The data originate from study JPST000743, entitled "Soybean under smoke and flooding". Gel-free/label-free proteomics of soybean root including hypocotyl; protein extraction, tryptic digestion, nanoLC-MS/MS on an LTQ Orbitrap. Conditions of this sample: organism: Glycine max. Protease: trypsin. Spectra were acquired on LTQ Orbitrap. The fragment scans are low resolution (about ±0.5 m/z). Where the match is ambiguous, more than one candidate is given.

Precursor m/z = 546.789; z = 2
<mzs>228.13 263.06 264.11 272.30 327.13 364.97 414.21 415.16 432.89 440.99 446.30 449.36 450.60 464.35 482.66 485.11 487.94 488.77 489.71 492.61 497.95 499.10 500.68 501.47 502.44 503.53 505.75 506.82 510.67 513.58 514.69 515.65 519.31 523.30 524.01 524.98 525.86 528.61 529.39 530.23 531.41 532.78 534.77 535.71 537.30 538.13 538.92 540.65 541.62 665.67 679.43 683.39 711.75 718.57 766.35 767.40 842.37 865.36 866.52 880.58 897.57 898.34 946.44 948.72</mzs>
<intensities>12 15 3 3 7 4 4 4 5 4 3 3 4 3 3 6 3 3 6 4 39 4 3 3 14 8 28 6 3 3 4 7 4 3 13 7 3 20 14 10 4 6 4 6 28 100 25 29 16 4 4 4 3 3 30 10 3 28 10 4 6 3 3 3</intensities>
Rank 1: LNVSNTVMSK (confidence 99%)
Mods: none | Formula: C45H81N13O16S | Matched intensity: 34% | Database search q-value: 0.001 | Order not fixed by the main ion series: L1-N2, N5-T6, V7-S9
Identified fragments:
228.13 b2
327.13 b3
414.21 b4
446.30 y4-H2O
464.35 y4
538.13 p-H2O++
679.43 y6
766.35 y7
767.40 y7 iso1
842.37 b8-NH3
865.36 y8
866.52 y8 iso1
946.44 b9